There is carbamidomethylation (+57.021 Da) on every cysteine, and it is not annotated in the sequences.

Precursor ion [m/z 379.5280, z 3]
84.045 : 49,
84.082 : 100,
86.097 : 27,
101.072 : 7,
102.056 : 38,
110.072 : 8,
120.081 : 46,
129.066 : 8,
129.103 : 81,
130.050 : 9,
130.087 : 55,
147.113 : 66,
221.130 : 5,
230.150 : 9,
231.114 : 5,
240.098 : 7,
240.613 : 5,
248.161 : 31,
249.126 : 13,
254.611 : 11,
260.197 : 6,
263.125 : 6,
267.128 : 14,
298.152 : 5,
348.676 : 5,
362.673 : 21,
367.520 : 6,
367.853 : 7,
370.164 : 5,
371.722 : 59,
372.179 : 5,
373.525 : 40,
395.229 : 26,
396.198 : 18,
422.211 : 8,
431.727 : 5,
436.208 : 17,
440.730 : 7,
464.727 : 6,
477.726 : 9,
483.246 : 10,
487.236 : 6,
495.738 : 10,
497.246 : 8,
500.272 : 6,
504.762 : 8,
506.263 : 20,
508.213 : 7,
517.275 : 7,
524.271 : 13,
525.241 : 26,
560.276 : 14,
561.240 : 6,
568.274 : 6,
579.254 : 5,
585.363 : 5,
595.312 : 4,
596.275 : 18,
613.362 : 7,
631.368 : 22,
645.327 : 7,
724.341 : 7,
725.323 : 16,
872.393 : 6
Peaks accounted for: {"y_1 +K": 147.113, "y_2 +T": 248.161, "y_3 +F": 395.229, "y_4 +E": 524.271, "y_5 +A": 595.312, "y_5++": 298.152, "y_6 +E": 724.341, "y_6++": 362.673, "y_7++ +R": 440.730, "y_8++ +Q": 504.762, "b_8++": 495.738, "y_1-H2O": 129.103, "y_1-NH3": 130.087, "y_2-H2O": 230.150, "y_4-H2O": 506.263, "y_7-H2O++": 431.727, "b_2-NH3": 240.098, "b_3-NH3": 396.198, "b_4-NH3": 525.241, "b_4-NH3++": 263.125, "b_5-NH3": 596.275, "b_6-NH3": 725.323, "b_7-NH3": 872.393, "b_7-H2O++": 436.208, "a_1": 101.072, "p-H2O+++": 373.525, "int(FT-CO)": 221.130, "int(FT-H2O)": 231.114, "int(FT)": 249.126, "imm E-H2O": 84.045, "imm K-NH3": 84.082, "imm E": 102.056, "imm F": 120.081}
Top hit: QQREAEFTK (confidence 99%)
Mods: none; Chemical formula: C48H77N15O17; Backbone bonds with an ion: 8 of 8; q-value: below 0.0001; Protein match: Signal peptidase complex subunit 2 (Spcs2, Q9CYN2)

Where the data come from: The biological material was derived from Mus musculus. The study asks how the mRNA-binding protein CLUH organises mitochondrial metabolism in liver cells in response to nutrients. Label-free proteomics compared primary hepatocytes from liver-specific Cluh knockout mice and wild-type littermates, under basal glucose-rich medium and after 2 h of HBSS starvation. Sample conditions: material: primary hepatocytes; genotype: liver-specific Cluh knockout. The digest was prepared with trypsin. MS2 spectra: HCD, acquired on Q Exactive.